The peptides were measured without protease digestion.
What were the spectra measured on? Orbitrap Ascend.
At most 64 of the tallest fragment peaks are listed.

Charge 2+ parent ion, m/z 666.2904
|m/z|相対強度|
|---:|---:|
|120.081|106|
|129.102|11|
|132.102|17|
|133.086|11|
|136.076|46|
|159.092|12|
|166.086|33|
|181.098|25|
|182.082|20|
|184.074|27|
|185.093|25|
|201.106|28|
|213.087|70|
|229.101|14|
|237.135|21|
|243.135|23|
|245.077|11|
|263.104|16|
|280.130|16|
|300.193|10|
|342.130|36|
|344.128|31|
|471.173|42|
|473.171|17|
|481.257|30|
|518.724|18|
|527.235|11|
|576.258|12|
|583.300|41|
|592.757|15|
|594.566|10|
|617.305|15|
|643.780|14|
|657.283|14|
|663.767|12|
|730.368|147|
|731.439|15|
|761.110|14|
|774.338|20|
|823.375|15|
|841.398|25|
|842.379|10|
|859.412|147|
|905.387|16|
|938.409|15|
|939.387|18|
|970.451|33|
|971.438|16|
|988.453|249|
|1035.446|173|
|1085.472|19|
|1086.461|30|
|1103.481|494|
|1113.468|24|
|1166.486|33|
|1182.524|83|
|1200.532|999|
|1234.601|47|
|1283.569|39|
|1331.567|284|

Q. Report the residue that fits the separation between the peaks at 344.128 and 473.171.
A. Delta = 129.043; match: glutamate (E) (residue mass 129.043).

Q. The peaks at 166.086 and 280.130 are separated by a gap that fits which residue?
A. The peaks are 114.044 apart, matching asparagine (N) with residue mass 114.043.

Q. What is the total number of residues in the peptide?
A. The peptide is 10 residues long.

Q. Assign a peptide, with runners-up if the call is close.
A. MPDEEFRFNF
How sure: secure

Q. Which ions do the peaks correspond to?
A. imm F 120.081, y1 166.086, internal PD-CO 185.093, a2 201.106, internal PD 213.087, b2 229.101, internal DE 245.077, y2-NH3 263.104, y2 280.130, internal PDE 342.130, b3 344.128, internal PDEE 471.173, b4 473.171, y4 583.300, parent-H2O^2 657.283, y5 730.368, internal PDEEFR 774.338, y6-H2O 841.398, y6-NH3 842.379, y6 859.412, b7 905.387, y7-H2O 970.451, y7 988.453, y8-H2O 1085.472, y8-NH3 1086.461, y8 1103.481, b9 1166.486, y9-H2O 1182.524, y9 1200.532, parent 1331.567